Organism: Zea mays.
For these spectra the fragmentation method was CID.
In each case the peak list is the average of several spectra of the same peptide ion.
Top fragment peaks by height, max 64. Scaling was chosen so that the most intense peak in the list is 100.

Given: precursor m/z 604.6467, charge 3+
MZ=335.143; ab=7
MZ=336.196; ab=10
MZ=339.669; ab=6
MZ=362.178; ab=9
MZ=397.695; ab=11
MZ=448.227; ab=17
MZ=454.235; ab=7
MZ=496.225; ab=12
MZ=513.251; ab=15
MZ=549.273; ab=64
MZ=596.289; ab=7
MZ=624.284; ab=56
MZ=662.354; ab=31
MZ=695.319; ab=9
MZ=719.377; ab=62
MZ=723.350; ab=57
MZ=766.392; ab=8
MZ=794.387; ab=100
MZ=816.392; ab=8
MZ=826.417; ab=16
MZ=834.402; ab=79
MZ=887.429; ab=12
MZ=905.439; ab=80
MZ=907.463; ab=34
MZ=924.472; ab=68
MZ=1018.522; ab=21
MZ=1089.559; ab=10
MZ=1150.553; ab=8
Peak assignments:
* 335.143 = y2
* 448.227 = y3
* 549.273 = y4
* 662.354 = y5
* 719.377 = y6
* 834.402 = y7
* 905.439 = y8
* 1018.522 = y9
* 1089.559 = y10
* 336.196 = b3
* 496.225 = b4
* 624.284 = b5
* 723.350 = b6
* 362.178 = b6++
* 794.387 = b7
* 397.695 = b7++
* 907.463 = b8
* 454.235 = b8++
* 1150.553 = b11
* 816.392 = y7-H2O
* 887.429 = y8-H2O
* 596.289 = a5
* 766.392 = a7
Matches:
- VHVC[Carbamidomethyl]QVAIADGLTLC[Carbamidomethyl]R (prob. 0.99)
Elemental formula: C76H130N24O23S2
Intensity explained: 86%
Backbone bonds with an ion: 12 of 15
Order not fixed by the main ion series: V1-V3, C15-R16